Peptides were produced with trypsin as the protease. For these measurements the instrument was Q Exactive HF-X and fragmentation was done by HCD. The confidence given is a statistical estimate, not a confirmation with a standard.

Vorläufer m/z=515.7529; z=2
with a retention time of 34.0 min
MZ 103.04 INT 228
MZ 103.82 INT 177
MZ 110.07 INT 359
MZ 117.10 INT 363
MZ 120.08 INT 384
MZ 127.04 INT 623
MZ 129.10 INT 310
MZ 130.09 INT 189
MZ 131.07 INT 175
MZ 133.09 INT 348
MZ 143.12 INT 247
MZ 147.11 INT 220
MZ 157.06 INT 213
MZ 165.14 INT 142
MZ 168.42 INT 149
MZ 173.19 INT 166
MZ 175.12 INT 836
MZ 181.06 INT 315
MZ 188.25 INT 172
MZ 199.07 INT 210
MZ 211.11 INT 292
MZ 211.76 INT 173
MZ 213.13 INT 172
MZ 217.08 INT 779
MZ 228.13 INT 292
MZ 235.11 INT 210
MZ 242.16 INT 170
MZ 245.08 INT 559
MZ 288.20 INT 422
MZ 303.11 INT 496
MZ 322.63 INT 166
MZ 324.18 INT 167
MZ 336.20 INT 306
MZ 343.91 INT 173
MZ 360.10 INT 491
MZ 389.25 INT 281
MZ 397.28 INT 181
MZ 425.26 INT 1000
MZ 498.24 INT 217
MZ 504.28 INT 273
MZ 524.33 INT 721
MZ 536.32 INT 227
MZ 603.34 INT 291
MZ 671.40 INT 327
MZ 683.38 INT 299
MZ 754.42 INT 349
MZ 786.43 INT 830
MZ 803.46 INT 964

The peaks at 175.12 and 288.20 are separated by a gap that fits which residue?
A difference of 113.08 is observed; it matches leucine or isoleucine (L/I), residue mass 113.08.

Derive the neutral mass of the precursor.
With 1.00728 as the proton mass, (m/z − 1.00728) × 2 = 1029.491 Da.

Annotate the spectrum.
m/z 175.12: y1 +R
m/z 288.20: y2 +L
m/z 425.26: y3 +H
m/z 524.33: y4 +V
m/z 671.40: y5 +F
m/z 336.20: y5^2
m/z 786.43: y6 +D
m/z 245.08: b2 +DE
m/z 360.10: b3 +D
m/z 217.08: a2
m/z 110.07: imm(H)
m/z 120.08: imm(F)

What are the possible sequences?
1) DEDFVHLR	99%

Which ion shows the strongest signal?
The identity of the m/z 425.26 peak is y3: the last 3 residues (HLR), charge 1+.